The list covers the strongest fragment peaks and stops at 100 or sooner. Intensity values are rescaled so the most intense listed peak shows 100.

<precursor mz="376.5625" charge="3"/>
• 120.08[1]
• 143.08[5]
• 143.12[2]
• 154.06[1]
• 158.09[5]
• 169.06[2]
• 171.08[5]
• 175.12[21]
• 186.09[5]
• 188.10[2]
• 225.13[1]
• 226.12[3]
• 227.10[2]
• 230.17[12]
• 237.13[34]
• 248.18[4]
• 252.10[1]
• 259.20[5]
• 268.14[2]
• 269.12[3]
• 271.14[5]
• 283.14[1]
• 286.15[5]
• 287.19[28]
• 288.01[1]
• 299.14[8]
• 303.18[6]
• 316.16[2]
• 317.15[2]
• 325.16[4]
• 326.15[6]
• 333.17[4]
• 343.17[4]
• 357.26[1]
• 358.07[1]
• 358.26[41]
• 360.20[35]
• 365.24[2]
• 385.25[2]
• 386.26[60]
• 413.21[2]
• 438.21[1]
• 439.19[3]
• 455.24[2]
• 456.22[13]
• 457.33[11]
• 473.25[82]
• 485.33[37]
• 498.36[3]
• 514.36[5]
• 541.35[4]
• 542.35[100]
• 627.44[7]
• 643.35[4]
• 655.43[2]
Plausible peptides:
  [+229.1629]-GVVGLP[+15.9949]GQR (confidence 90%)
Modified residues: a TMT 6/10/11-plex tag on the N-terminus and oxidation on P6
Precursor mass error: -0.4 ppm
Intensity explained: 89%
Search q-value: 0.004
Protein: Collagen alpha-1(I) chain (COL1A1, P02452)
Position in protein: 959-967
Neutral mass: 1126.666 Da
Labelled peaks: int P[+15.9949]G-CO (143.08) | y1-NH3+ (158.09) | int P[+15.9949]G (171.08) | y1+ (175.12) | int GQ (186.09) | cleaved tag (230.17) | y4++ (237.13) | a1+ (259.20) | y2-NH3+ (286.15) | b1+ (287.19) | int P[+15.9949]GQ (299.14) | y2+ (303.18) | y3-NH3+ (343.17) | a2+ (358.26) | y3+ (360.20) | b2+ (386.26) | y4-H2O+ (455.24) | y4-NH3+ (456.22) | a3+ (457.33) | y4+ (473.25) | b3+ (485.33) | a4+ (514.36) | b4+ (542.35) | a5+ (627.44) | y6+ (643.35) | b5+ (655.43)

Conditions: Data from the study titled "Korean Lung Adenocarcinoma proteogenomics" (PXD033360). The biological material was derived from Homo sapiens. Sample details: material: lung tissue; clinical group: never-smoker lung adenocarcinoma without EGFR or ALK alteration; extract: tryptic peptides, high-pH reversed-phase fraction, global proteome; fraction: 2. enzyme=trypsin. The mass spectrometer used was Q Exactive, with HCD as the fragmentation method.